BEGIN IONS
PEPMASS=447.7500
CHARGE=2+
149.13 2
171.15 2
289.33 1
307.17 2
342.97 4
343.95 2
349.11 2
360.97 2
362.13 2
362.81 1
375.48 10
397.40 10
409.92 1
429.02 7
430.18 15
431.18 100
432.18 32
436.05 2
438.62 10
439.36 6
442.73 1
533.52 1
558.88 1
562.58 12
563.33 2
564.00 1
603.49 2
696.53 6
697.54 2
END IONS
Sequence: TPYTATIK
Confidence: very high
Runners-up: none
PTMs: none | Formula: C41H67N9O13 | Theoretical neutral mass: 893.4858 Da | Explained intensity: 12%
Interpreted peaks: 360.97 y3, 397.40 y7++, 438.62 parent-H2O++, 696.53 y6, 697.54 y6 M+1

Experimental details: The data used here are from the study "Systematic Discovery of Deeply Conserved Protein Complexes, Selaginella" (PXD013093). Sample species: Selaginella moellendorffii. Sample details: run type: fraction series; material: green tissue; extract: native protein extract, size exclusion chromatography; fraction: SEC fraction 40. Protease used: trypsin. Note that the instrument was Orbitrap Fusion Lumos. Expect fragment mass errors of up to 0.5 m/z.